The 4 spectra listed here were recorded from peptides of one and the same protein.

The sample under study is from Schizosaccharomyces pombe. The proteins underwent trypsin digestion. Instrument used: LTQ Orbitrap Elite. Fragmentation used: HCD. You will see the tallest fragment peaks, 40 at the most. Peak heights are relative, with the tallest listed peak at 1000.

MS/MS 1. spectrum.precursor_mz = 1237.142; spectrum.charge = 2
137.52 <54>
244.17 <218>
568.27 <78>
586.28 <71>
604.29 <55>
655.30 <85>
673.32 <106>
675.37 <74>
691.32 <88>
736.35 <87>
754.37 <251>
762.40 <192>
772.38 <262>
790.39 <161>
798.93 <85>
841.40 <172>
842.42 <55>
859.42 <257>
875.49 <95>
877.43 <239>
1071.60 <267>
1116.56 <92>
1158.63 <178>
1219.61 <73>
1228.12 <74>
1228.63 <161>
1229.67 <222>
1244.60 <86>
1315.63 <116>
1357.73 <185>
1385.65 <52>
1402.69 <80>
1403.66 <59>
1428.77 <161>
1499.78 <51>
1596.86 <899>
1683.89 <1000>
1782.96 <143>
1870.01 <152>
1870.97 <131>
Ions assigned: 244.17 (y2), 675.37 (y6), 762.40 (y7), 875.49 (y8), 1071.60 (y10), 1158.63 (y11), 1229.67 (y12), 1357.73 (y13), 1428.77 (y14), 1596.86 (y16), 798.93 (y16²⁺), 1683.89 (y17), 1782.96 (y18), 1870.01 (y19), 604.29 (b7), 691.32 (b8), 790.39 (b9), 877.43 (b10), 1116.56 (b13), 1244.60 (b14), 1315.63 (b15), 1402.69 (b16), 586.28 (b7-H2O), 673.32 (b8-H2O), 772.38 (b9-H2O), 859.42 (b10-H2O), 1385.65 (b16-NH3), 1228.12 (p-H2O²⁺), 1228.63 (p-NH3²⁺)
Best match: GGISSTTSVSPAAQASPVLSTTTQPK 0.99

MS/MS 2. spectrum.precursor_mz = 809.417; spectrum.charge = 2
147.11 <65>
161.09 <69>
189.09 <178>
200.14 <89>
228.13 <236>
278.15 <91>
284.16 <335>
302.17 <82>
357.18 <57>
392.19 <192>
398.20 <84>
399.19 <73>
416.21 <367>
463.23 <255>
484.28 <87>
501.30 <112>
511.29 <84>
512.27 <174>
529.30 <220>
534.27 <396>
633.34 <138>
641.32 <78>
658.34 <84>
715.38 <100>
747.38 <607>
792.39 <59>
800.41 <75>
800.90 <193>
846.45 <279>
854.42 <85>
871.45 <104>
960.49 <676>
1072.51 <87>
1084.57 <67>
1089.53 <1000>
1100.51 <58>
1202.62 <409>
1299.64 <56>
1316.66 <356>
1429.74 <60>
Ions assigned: 147.11 (y1), 278.15 (y2), 392.19 (y3), 463.23 (y4), 534.27 (y5), 633.34 (y6), 747.38 (y7), 846.45 (y8), 960.49 (y9), 1089.53 (y10), 1202.62 (y11), 1316.66 (y12), 1429.74 (y13), 715.38 (y13²⁺), 189.09 (b2), 302.17 (b3), 416.21 (b4), 529.30 (b5), 658.34 (b6), 871.45 (b8), 1084.57 (b10), 1072.51 (y10-NH3), 1299.64 (y12-NH3), 284.16 (b3-H2O), 398.20 (b4-H2O), 399.19 (b4-NH3), 511.29 (b5-H2O), 512.27 (b5-NH3), 641.32 (b6-NH3), 854.42 (b8-NH3), 161.09 (a2), 501.30 (a5), 800.41 (p-H2O²⁺), 800.90 (p-NH3²⁺), 200.14 (int(LN-CO)), 228.13 (int(LN)), 357.18 (int(NLE))
Best match: STLNLENVNVAANMK 0.99

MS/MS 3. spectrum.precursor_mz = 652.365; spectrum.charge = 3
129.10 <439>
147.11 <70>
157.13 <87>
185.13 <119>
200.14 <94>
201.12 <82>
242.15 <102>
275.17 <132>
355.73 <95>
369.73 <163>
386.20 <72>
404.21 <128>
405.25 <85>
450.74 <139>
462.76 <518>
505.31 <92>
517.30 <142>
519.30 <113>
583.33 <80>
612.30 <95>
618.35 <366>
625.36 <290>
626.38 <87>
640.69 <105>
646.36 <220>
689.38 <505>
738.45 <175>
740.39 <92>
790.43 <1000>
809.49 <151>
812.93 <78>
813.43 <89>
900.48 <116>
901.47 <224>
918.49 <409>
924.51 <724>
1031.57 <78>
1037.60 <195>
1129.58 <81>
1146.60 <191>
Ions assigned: 147.11 (y1), 275.17 (y2), 404.21 (y3), 517.30 (y4), 618.35 (y5), 689.38 (y6), 790.43 (y7), 918.49 (y8), 1031.57 (y9), 1146.60 (y10), 185.13 (b2), 625.36 (b6), 738.45 (b7), 369.73 (b7²⁺), 809.49 (b8), 405.25 (b8²⁺), 924.51 (b9), 462.76 (b9²⁺), 1037.60 (b10), 519.30 (b10²⁺), 583.33 (b11²⁺), 129.10 (y1-H2O), 386.20 (y3-H2O), 900.48 (y8-H2O), 901.47 (y8-NH3), 450.74 (y8-H2O²⁺), 1129.58 (y10-NH3), 812.93 (y15-H2O²⁺), 157.13 (a2), 646.36 (p-H2O³⁺), 200.14 (int(AK)), 242.15 (int(LQ)), 612.30 (int(PTNLAD)), 813.43 (y15-H2O²⁺+i)
Best match: LAKPTNLADLQTATLEQK 0.99

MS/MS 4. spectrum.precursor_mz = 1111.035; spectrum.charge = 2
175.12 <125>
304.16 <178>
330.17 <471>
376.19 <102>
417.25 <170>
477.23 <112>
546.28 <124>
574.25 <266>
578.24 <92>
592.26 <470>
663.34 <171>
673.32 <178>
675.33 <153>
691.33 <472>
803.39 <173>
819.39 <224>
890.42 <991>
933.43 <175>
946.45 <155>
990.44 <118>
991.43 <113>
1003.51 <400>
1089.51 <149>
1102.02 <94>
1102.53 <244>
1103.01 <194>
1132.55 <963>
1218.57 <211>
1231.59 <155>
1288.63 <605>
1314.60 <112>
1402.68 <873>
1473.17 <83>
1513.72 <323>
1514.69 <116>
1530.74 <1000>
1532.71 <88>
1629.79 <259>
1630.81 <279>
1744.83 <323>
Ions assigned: 175.12 (y1), 304.16 (y2), 417.25 (y3), 546.28 (y4), 675.33 (y5), 803.39 (y6), 890.42 (y7), 1003.51 (y8), 1132.55 (y9), 1288.63 (y11), 1402.68 (y12), 1530.74 (y13), 1629.79 (y14), 1744.83 (y15), 946.45 (y16²⁺), 330.17 (b3), 477.23 (b4), 592.26 (b5), 691.33 (b6), 819.39 (b7), 933.43 (b8), 990.44 (b9), 1089.51 (b10), 1218.57 (b11), 1513.72 (y13-NH3), 574.25 (b5-H2O), 673.32 (b6-H2O), 1314.60 (b12-NH3), 663.34 (a6), 1102.02 (p-H2O²⁺), 1102.53 (p-NH3²⁺), 376.19 (int(DLF))
Best match: TDLFDVQNGVEISQEEIER 0.99

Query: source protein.
Pre-mRNA-splicing factor sap114 (sap114, O13900).

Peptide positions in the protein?
LAKPTNLADLQTATLEQK (278-295), GGISSTTSVSPAAQASPVLSTTTQPK (343-368), STLNLENVNVAANMK (423-437), TDLFDVQNGVEISQEEIER (444-462).

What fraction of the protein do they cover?
Sequence coverage: 78/481 residues, 16%.